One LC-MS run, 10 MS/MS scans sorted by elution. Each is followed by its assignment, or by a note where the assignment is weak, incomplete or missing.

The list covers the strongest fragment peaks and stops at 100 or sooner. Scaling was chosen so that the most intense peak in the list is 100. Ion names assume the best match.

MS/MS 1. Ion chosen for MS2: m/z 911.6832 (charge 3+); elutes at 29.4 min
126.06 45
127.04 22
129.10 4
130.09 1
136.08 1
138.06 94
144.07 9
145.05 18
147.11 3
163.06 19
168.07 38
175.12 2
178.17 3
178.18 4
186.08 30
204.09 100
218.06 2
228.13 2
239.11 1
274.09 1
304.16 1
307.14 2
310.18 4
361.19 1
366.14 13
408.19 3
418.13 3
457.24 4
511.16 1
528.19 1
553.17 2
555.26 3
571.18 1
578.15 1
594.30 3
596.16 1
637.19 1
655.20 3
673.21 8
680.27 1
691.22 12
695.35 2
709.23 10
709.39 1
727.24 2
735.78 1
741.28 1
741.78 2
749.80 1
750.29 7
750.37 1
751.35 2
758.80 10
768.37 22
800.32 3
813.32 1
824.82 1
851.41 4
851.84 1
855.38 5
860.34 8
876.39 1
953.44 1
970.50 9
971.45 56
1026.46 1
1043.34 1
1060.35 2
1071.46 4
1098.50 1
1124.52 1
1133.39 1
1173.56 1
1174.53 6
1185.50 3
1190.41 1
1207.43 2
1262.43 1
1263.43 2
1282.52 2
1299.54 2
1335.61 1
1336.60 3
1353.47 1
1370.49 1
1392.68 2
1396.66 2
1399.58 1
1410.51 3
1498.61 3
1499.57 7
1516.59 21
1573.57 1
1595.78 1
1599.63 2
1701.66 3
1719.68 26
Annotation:
| m/z | ion |
|---|---|
| 147.11 | y1 |
| 310.18 | y2 |
| 457.24 | y3 |
| 594.30 | y4 |
| 695.35 | y5 |
| 855.38 | y6 |
| 1071.46 | y8 |
| 1185.50 | y9 |
| 1299.54 | y10 |
| 218.06 | b2 |
| 1060.35 | b9 |
| 1207.43 | b10 |
| 1370.49 | b11 |
| 129.10 | y1-H2O |
| 130.09 | y1-NH3 |
| 1282.52 | y10-NH3 |
| 1043.34 | b9-NH3 |
| 1190.41 | b10-NH3 |
| 1353.47 | b11-NH3 |
| 138.06 | HexNAc fragment |
| 144.07 | HexNAc fragment |
| 168.07 | HexNAc-2H2O |
| 186.08 | HexNAc-H2O |
| 204.09 | HexNAc |
| 366.14 | HexHexNAc |
| 528.19 | Hex2HexNAc |
| 758.80 | Y0 2+ |
| 860.34 | Y1 2+ |
| 1516.59 | Y0 |
| 1719.68 | Y1 |
| 239.11 | internal TH |
| 136.08 | immonium Y |
Call: GC(cam)N(HexNAc2Hex5)NTDC(cam)THFYK, 0.90
Intensity explained: 55%
From protein: Low-density lipoprotein receptor-related protein 1B (Lrp1b, Q9JI18)
Precursor neutral mass: 2732.028 Da

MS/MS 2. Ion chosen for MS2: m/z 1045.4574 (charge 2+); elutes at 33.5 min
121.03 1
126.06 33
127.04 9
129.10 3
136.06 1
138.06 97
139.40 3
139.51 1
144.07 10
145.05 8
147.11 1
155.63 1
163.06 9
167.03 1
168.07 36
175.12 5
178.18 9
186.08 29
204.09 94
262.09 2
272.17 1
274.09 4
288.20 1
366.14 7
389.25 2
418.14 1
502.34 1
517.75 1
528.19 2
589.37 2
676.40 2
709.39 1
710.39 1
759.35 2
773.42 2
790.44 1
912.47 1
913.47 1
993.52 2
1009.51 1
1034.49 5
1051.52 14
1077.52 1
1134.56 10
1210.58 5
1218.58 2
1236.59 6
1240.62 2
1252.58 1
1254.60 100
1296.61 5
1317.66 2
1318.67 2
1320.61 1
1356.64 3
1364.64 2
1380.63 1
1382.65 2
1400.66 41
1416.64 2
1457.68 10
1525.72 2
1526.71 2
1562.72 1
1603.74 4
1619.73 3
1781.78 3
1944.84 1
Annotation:
| m/z | ion |
|---|---|
| 175.12 | y1 |
| 288.20 | y2 |
| 389.25 | y3 |
| 502.34 | y4 |
| 589.37 | y5 |
| 676.40 | y6 |
| 790.44 | y7 |
| 262.09 | b2 |
| 773.42 | y7-NH3 |
| 138.06 | HexNAc fragment |
| 144.07 | HexNAc fragment |
| 168.07 | HexNAc-2H2O |
| 186.08 | HexNAc-H2O |
| 204.09 | HexNAc |
| 366.14 | HexHexNAc |
| 528.19 | Hex2HexNAc |
| 1051.52 | Y0 |
| 1254.60 | Y1 |
| 1400.66 | Y1+Fuc |
| 1457.68 | Y2 |
| 1603.74 | Y2+Fuc |
| 1619.73 | Y3 |
| 1781.78 | Y4 |
Call: TC(cam)N(HexNAc2Hex3Fuc1)SSLTLR, 0.90
Intensity explained: 75%
Precursor neutral mass: 2088.900 Da

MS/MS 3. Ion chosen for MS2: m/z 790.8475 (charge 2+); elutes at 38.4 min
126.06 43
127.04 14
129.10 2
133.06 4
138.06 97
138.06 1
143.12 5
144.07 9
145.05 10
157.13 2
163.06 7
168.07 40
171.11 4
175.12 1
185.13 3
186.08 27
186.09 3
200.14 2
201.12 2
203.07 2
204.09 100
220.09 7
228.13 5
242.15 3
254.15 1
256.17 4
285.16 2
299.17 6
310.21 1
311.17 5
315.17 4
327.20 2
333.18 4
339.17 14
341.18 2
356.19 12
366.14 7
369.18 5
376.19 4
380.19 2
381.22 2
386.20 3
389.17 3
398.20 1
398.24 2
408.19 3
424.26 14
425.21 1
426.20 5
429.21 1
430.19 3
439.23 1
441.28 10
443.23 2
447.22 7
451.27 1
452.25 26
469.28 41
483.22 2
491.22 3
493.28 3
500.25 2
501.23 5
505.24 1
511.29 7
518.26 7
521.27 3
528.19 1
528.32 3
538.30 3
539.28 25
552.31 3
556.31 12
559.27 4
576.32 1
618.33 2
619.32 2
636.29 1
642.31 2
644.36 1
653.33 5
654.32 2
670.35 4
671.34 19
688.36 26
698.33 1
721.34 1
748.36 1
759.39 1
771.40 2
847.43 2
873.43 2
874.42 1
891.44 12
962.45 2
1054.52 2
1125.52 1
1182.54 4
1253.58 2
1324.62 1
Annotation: -
Call: unknown
Precursor neutral mass: 1579.680 Da

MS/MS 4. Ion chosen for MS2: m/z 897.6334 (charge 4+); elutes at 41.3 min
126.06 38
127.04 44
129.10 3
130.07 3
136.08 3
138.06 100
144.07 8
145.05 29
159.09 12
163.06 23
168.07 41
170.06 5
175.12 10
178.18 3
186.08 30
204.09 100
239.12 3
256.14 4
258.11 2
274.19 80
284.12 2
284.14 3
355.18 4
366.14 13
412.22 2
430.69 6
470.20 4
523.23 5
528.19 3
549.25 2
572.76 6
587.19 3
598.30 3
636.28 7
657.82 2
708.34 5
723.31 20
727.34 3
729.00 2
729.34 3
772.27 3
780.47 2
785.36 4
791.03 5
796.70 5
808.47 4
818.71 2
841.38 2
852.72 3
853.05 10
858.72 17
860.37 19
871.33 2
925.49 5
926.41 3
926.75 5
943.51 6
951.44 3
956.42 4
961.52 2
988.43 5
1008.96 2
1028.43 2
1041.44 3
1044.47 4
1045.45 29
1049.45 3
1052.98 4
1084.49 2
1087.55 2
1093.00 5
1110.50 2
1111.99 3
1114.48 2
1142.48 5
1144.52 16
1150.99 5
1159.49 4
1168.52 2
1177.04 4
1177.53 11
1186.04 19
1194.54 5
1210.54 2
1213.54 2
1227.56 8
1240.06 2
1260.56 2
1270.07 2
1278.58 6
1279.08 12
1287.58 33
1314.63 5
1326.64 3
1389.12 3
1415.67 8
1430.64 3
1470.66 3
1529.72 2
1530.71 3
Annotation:
| m/z | ion |
|---|---|
| 175.12 | y1 |
| 274.19 | y2 |
| 549.25 | y4 |
| 636.28 | y5 |
| 723.31 | y6 |
| 860.37 | y7 |
| 430.69 | y7 2+ |
| 988.43 | y8 |
| 1045.45 | y9 |
| 523.23 | y9 2+ |
| 1144.52 | y10 |
| 572.76 | y10 2+ |
| 1314.63 | y12 |
| 657.82 | y12 2+ |
| 1415.67 | y13 |
| 708.34 | y13 2+ |
| 1530.71 | y14 |
| 951.44 | y17 2+ |
| 1008.96 | y18 2+ |
| 1044.47 | y19 2+ |
| 1093.00 | y20 2+ |
| 729.00 | y20 3+ |
| 284.14 | b2 |
| 355.18 | b3 |
| 470.20 | b4 |
| 598.30 | b5 |
| 727.34 | b6 |
| 841.38 | b7 |
| 956.42 | b8 |
| 1114.48 | b10 |
| 1227.56 | b11 |
| 1326.64 | b12 |
| 1049.45 | b19 2+ |
| 1028.43 | y9-NH3 |
| 1084.49 | y20-NH3 2+ |
| 1210.54 | b11-NH3 |
| 256.14 | a2 |
| 138.06 | HexNAc fragment |
| 144.07 | HexNAc fragment |
| 168.07 | HexNAc-2H2O |
| 186.08 | HexNAc-H2O |
| 204.09 | HexNAc |
| 366.14 | HexHexNAc |
| 528.19 | Hex2HexNAc |
| 791.03 | Y0 3+ |
| 858.72 | Y1 3+ |
| 1186.04 | Y0 2+ |
| 1287.58 | Y1 2+ |
| 1389.12 | Y2 2+ |
| 284.12 | internal PAD |
| 412.22 | internal PADK |
| 159.09 | immonium W |
| 729.34 | y20 3+ isotope |
Call: WPADKEN(HexNAc2Hex5)DTGIVGQHSSC(cam)DVR, 0.90
Intensity explained: 69%
From protein: Ectonucleoside triphosphate diphosphohydrolase 2 (Entpd2, O55026)
Precursor neutral mass: 3586.504 Da

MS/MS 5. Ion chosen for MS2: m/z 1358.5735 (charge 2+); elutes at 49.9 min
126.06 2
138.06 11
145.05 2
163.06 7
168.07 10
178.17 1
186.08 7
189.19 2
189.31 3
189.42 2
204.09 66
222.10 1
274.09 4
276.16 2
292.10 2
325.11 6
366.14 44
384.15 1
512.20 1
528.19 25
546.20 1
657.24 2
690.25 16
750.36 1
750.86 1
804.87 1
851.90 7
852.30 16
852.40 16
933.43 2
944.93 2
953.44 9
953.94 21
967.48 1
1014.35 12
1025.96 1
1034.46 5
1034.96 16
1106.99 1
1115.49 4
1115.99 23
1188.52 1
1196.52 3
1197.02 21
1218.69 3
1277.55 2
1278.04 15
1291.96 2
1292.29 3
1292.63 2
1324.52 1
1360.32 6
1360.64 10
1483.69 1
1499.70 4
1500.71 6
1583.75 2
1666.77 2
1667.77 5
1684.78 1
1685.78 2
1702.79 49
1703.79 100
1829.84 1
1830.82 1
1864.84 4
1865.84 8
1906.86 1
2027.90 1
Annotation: -
Call: no confident match
Precursor neutral mass: 2715.132 Da

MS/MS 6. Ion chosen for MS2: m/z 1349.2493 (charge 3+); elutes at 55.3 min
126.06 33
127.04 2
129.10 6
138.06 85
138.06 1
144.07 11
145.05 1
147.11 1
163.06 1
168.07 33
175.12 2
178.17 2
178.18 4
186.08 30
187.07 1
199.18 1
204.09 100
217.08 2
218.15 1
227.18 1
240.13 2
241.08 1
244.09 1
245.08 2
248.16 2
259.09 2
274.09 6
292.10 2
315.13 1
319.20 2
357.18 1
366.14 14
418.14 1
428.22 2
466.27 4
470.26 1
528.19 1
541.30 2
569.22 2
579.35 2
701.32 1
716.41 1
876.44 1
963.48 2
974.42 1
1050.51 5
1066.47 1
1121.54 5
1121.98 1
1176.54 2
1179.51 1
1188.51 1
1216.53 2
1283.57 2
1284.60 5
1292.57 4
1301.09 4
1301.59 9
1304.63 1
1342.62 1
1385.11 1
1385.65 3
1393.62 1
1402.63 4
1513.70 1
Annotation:
| m/z | ion |
|---|---|
| 147.11 | y1 |
| 248.16 | y2 |
| 319.20 | y3 |
| 466.27 | y4 |
| 579.35 | y5 |
| 716.41 | y6 |
| 876.44 | y7 |
| 963.48 | y8 |
| 1050.51 | y9 |
| 1121.54 | y10 |
| 1284.60 | y11 |
| 1385.65 | y12 |
| 1513.70 | y13 |
| 1066.47 | y19 2+ |
| 227.18 | b2 |
| 470.26 | b4 |
| 541.30 | b5 |
| 701.32 | b6 |
| 974.42 | b9 |
| 1216.53 | b11 |
| 129.10 | y1-H2O |
| 1121.98 | y20-NH3 2+ |
| 1179.51 | y21-NH3 2+ |
| 199.18 | a2 |
| 138.06 | HexNAc fragment |
| 144.07 | HexNAc fragment |
| 168.07 | HexNAc-2H2O |
| 186.08 | HexNAc-H2O |
| 204.09 | HexNAc |
| 366.14 | HexHexNAc |
| 528.19 | Hex2HexNAc |
| 1301.09 | Y0 2+ |
| 1402.63 | Y1 2+ |
| 217.08 | internal TD |
| 244.09 | internal DQ |
| 315.13 | internal DQA |
| 357.18 | internal LDQ |
| 428.22 | internal LDQA |
| 1301.59 | Y0 2+ isotope |
Call: ILDQAC(cam)GTDNQTYASSC(cam)HLFATK carrying about 1445 Da of N-glycan of unsettled composition, 0.90
Precursor neutral mass: 4044.726 Da

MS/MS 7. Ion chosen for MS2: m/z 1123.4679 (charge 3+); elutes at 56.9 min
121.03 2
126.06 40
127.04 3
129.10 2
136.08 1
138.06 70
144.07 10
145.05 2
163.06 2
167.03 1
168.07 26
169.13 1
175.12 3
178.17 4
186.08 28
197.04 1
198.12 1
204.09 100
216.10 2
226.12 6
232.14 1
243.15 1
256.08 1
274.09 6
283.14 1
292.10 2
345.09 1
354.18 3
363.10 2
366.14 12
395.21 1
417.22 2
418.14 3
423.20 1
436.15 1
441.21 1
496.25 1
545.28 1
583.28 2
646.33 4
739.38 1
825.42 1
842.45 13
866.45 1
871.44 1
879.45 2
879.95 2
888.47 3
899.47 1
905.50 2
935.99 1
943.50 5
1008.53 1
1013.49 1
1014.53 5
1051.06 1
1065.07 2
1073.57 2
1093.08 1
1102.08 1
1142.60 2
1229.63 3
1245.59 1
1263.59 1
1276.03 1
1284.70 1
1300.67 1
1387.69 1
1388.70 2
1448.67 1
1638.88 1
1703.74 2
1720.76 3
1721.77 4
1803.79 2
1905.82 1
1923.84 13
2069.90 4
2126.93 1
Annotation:
| m/z | ion |
|---|---|
| 175.12 | y1 |
| 395.21 | y3 |
| 496.25 | y4 |
| 583.28 | y5 |
| 1245.59 | y11 |
| 363.10 | b3 |
| 283.14 | y5-H2O 2+ |
| 345.09 | b3-H2O |
| 138.06 | HexNAc fragment |
| 144.07 | HexNAc fragment |
| 168.07 | HexNAc-2H2O |
| 186.08 | HexNAc-H2O |
| 204.09 | HexNAc |
| 366.14 | HexHexNAc |
| 1720.76 | Y0 |
| 1923.84 | Y1 |
| 2069.90 | Y1+Fuc |
| 2126.93 | Y2 |
| 216.10 | internal QS |
| 136.08 | immonium Y |
| 1721.77 | Y0 isotope |
Call: DC(cam)SLGQSYLNSTGYR plus an N-glycan near 1648 Da; its composition is open, 0.90
Precursor neutral mass: 3367.382 Da

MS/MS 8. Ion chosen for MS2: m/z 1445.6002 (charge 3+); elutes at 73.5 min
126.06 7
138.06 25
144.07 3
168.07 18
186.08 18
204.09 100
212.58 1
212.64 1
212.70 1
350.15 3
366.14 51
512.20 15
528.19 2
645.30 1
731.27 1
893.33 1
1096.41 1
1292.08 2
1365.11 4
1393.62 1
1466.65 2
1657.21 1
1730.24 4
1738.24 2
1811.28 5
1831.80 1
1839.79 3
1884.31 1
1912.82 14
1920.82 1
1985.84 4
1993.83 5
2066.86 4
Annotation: -
Call: not identified
Precursor neutral mass: 4333.779 Da

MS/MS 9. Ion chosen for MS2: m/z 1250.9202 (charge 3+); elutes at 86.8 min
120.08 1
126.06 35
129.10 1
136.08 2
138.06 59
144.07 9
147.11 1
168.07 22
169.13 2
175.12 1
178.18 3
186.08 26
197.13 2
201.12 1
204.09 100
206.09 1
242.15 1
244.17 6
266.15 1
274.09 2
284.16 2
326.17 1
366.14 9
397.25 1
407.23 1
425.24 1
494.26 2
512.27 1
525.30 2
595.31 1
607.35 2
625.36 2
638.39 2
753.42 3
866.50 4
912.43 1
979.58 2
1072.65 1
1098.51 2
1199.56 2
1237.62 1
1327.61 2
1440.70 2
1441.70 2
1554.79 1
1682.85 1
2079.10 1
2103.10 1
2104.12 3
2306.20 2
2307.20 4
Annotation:
| m/z | ion |
|---|---|
| 147.11 | y1 |
| 244.17 | y2 |
| 407.23 | y3 |
| 494.26 | y4 |
| 595.31 | y5 |
| 1237.62 | y10 |
| 326.17 | b3 |
| 425.24 | b4 |
| 512.27 | b5 |
| 625.36 | b6 |
| 753.42 | b7 |
| 866.50 | b8 |
| 979.58 | b9 |
| 129.10 | y1-H2O |
| 607.35 | b6-H2O |
| 201.12 | a2 |
| 397.25 | a4 |
| 138.06 | HexNAc fragment |
| 144.07 | HexNAc fragment |
| 168.07 | HexNAc-2H2O |
| 186.08 | HexNAc-H2O |
| 204.09 | HexNAc |
| 366.14 | HexHexNAc |
| 2103.10 | Y0 |
| 2306.20 | Y1 |
| 169.13 | internal PV-CO |
| 197.13 | internal PV |
| 242.15 | internal LQ |
| 266.15 | internal PVS-H2O |
| 284.16 | internal PVS |
| 525.30 | internal PVSLQ |
| 638.39 | internal PVSLQI |
| 136.08 | immonium Y |
| 2104.12 | Y0 isotope |
Call: LDPVSLQILQTWNTSYPK with an N-glycan of about 1648 Da, composition not settled, 0.90
Precursor neutral mass: 3749.739 Da

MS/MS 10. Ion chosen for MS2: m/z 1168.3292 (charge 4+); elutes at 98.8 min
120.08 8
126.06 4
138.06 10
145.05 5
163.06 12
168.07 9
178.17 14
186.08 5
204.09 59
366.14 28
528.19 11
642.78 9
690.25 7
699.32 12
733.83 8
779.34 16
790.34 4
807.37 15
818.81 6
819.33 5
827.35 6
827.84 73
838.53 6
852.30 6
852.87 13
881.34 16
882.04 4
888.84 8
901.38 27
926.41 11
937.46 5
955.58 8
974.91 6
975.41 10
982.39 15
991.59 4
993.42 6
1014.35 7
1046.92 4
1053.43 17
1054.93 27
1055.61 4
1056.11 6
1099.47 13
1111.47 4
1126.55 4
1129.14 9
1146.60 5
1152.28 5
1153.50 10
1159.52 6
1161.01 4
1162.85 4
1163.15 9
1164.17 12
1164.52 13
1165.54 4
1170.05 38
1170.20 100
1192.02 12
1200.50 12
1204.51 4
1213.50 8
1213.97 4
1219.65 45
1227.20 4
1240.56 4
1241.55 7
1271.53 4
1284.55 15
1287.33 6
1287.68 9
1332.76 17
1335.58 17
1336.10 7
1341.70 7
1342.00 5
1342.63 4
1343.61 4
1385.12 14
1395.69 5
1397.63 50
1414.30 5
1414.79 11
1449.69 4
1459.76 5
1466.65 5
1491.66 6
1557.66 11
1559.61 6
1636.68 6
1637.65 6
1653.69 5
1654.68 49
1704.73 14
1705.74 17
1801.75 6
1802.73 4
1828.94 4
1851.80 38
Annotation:
| m/z | ion |
|---|---|
| 838.53 | y8 |
| 882.04 | y17 2+ |
| 955.58 | y18 2+ |
| 1055.61 | y20 2+ |
| 1129.14 | y21 2+ |
| 1227.20 | y23 2+ |
| 1332.76 | y25 2+ |
| 888.84 | y25 3+ |
| 1414.30 | y26 2+ |
| 790.34 | b6 |
| 138.06 | HexNAc fragment |
| 168.07 | HexNAc-2H2O |
| 186.08 | HexNAc-H2O |
| 204.09 | HexNAc |
| 366.14 | HexHexNAc |
| 528.19 | Hex2HexNAc |
| 1219.65 | Y1 3+ |
| 1287.33 | Y2 3+ |
| 1828.94 | Y1 2+ |
| 120.08 | immonium F |
| 1056.11 | y20 2+ isotope |
| 1414.79 | y26 2+ isotope |
Call: TNFTYYPNPVFEAFSPSGILELKPGTPIILK carrying about 1216 Da of N-glycan of unsettled composition, 0.90
Precursor neutral mass: 4669.288 Da

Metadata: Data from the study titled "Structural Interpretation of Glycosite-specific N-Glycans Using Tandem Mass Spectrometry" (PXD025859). Proteins reduced (DTT), alkylated (iodoacetamide), trypsin digested twice, desalted on C18/HLB; intact glycopeptides enriched by Oasis MAX and/or ZIC-HILIC in different orders; some treated with exoglycosidases; LC-MS/MS on Orbitrap Fusion Lumos with stepped collision energy. Conditions of this sample: organism: Mus musculus; material: brain; treatment: untreated; extract: MAX glycopeptide enrichment. Cleaved with trypsin. Instrument: Orbitrap Fusion Lumos (fragmentation by HCD).